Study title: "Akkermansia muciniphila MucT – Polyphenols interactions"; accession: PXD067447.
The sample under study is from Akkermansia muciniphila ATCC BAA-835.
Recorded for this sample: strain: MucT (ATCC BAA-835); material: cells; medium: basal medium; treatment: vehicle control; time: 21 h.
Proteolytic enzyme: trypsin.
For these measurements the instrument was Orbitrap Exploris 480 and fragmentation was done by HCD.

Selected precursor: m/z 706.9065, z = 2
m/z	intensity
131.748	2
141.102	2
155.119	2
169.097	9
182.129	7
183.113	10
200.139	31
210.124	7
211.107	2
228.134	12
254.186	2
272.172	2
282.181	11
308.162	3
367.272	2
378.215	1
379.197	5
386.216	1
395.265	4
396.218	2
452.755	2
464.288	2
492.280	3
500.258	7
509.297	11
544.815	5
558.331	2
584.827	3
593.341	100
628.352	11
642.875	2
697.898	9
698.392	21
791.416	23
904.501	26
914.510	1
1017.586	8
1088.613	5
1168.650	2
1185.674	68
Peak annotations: y2+ at 272.172 | y3+ at 386.216 | y4+ at 500.258 | y5+ at 628.352 | y6+ at 791.416 | y7+ at 904.501 | y7++ at 452.755 | y8+ at 1017.586 | y8++ at 509.297 | y9+ at 1088.613 | y9++ at 544.815 | y10+ at 1185.674 | y10++ at 593.341 | y11++ at 642.875 | b2+ at 228.134 | y10-NH3+ at 1168.650 | y10-NH3++ at 584.827 | b2-H2O+ at 210.124 | b2-NH3+ at 211.107 | b3-NH3+ at 308.162 | b4-H2O+ at 378.215 | b4-NH3+ at 379.197 | b5-NH3+ at 492.280 | a2+ at 200.139 | precursor-H2O++ at 697.898 | precursor-NH3++ at 698.392 | int(PA-CO) at 141.102 | int(PA) at 169.097 | int(PAI) at 282.181 | int(PAIL) at 395.265 | int(PAILY) at 558.331
Match: QVPAILYKNNPR, probability 99%
Modified residues: none
Calculated mass: 1411.7936 Da
Mass error: +3.4 ppm
Bonds covered: 10 of 11
Organism: Akkermansia muciniphila
Observed mass: 1411.798 Da
Order not shown by the fragments: P11-R12